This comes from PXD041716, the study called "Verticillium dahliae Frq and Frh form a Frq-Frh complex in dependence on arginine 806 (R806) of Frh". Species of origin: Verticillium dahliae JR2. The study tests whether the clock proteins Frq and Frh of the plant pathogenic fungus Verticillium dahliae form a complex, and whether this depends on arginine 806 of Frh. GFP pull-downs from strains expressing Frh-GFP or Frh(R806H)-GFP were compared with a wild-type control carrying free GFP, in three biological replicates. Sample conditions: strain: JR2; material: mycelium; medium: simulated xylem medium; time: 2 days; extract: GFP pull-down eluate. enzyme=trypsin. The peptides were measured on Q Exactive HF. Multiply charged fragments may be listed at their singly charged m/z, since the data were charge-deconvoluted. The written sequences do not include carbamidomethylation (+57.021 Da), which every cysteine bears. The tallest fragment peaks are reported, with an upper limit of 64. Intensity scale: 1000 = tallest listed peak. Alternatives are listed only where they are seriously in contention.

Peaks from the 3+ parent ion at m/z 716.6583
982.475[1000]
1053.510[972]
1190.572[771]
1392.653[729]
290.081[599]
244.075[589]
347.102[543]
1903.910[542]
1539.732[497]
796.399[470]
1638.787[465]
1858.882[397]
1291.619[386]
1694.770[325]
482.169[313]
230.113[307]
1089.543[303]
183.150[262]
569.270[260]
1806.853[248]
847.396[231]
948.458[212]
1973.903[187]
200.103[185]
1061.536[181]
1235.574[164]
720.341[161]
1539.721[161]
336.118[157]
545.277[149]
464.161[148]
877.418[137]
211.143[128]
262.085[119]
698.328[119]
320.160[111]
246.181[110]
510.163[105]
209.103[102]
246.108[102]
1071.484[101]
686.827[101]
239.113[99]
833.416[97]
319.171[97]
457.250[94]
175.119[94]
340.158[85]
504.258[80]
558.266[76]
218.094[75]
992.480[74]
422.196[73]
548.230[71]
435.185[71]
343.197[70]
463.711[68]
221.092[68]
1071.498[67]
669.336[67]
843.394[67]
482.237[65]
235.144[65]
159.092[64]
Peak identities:
175.12 y1 +R
319.17 y3 +GS
482.24 y4 +Y
569.27 y5 +S
796.40 y7 +VQ
982.48 y8 +W
1053.51 y9 +A
1190.57 y10 +H
1291.62 y11 +T
1392.65 y12 +T
1539.73 y13 +F
1638.79 y14 +V
1858.88 y16 +GY
1973.90 y17 +D
290.08 b2 +[Carbamyl]-MD
347.10 b3 +G
510.16 b4 +Y
548.23 b9++
340.16 y6-H2O++
262.09 a2
482.17 a4
209.10 internal-HA
221.09 internal-GY
239.11 internal-TH
320.16 internal-GYV
336.12 internal-DGY
435.19 internal-DGYV
159.09 W immonium
Potential peptides:
1. [Carbamyl]-MDGYVFTTHAWVQSYGSR | medium
Observed mass: 2146.953 Da